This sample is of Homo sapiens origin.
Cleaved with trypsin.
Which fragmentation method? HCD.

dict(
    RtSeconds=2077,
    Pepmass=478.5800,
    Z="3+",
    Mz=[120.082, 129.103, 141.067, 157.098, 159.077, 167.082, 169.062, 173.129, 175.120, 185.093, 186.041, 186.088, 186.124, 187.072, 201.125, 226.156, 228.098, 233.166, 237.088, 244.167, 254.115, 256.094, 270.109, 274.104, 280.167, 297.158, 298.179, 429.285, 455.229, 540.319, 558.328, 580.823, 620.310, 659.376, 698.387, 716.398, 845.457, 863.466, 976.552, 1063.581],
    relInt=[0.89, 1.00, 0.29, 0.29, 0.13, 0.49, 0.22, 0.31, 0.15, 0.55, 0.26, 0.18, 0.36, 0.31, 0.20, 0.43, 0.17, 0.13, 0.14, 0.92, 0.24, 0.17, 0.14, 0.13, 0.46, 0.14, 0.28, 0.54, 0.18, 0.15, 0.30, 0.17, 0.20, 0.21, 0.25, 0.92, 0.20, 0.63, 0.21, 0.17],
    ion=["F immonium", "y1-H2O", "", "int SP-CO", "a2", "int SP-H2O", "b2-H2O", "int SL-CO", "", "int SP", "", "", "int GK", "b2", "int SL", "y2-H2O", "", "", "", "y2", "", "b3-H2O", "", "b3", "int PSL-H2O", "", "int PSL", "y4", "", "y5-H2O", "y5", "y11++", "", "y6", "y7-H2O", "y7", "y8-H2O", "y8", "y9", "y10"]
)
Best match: AN[Deamidated]SPSLFGTEGKPK (confidence 90%)
Modifications: deamidation on N2; Mass error: -1.1 ppm; Intensity explained: 83%; Source protein: SH3 domain-containing kinase-binding protein 1 (SH3KBP1, Q96B97); Location: 585-598; Species: Homo sapiens; Observed mass: 1432.718 Da; Residues whose order the peaks leave open: A1-N2, G11-K12, P13-K14